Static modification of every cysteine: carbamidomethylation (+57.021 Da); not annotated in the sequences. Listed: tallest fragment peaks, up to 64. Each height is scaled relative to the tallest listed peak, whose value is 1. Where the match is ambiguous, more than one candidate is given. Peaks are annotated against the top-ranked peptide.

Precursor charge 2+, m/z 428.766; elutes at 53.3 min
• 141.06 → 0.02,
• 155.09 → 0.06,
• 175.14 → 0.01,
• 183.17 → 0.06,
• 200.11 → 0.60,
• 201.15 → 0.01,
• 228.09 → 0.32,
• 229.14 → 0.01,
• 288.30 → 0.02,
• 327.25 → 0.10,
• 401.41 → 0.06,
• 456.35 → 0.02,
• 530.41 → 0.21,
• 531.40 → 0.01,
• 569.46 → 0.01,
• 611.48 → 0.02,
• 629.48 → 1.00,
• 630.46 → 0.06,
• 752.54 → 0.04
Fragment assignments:
175.14,y1+ +R
288.30,y2+ +L
401.41,y3+ +I
530.41,y4+ +E
629.48,y5+ +V
228.09,b2+ +NI
327.25,b3+ +V
456.35,b4+ +E
569.46,b5+ +I
611.48,y5-H2O+
200.11,a2+
531.40,y4+ isotope
630.46,y5+ isotope
Proposed peptide: NIVEILR (confidence 99%)
Formula: C38H69N11O11; Observed mass: 855.517 Da

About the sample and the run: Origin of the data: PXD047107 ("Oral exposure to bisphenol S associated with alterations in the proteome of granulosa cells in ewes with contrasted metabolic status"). organism=Ovis aries. Conditions of this sample: strain: Ile-de-France; material: granulosa cells from preovulatory follicles; fraction: gel band 1. The sample was digested using trypsin. The mass spectrometer was LTQ Orbitrap Velos. Expect fragment mass errors of up to 0.5 m/z.